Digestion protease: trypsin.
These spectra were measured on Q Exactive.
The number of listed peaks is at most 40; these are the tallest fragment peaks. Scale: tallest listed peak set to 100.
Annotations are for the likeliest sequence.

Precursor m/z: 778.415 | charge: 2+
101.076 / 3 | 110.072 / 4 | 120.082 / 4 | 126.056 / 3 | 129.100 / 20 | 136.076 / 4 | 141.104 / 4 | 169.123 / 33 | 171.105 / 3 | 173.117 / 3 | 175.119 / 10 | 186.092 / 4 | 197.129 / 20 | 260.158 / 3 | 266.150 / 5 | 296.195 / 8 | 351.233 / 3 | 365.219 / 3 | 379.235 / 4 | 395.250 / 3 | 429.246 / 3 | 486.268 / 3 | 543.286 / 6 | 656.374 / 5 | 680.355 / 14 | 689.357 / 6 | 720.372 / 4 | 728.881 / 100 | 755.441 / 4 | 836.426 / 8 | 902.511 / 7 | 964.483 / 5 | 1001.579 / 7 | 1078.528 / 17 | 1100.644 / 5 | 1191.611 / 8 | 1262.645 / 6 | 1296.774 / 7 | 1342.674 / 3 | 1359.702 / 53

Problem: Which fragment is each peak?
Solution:
- y1 +R, 175.119
- y6, 689.357
- y7 +F, 836.426
- y8 +Q, 964.483
- y9 +N, 1078.528
- y10 +I, 1191.611
- y11 +A, 1262.645
- y12 +P, 1359.702
- y12(2+), 680.355
- y13(2+) +P, 728.881
- b2 +VP, 197.129
- b4 +PA, 365.219
- y12-NH3, 1342.674
- y13-NH3(2+), 720.372
- internal-PPA, 266.150
- internal-PPAI, 379.235
- Imm-F, 120.082

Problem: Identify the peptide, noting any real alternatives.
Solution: VPPAINQFSQALDR (99%)

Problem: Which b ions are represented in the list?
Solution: b2 and b4.

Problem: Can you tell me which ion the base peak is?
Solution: The peak at m/z 728.881 is y13(2+): the last 13 residues (PPAINQFSQALDR), charge 2+.

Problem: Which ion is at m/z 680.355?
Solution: At m/z 680.355: y12(2+), corresponding to the last 12 residues (PAINQFSQALDR), charge 2+.

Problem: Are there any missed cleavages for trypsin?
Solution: No.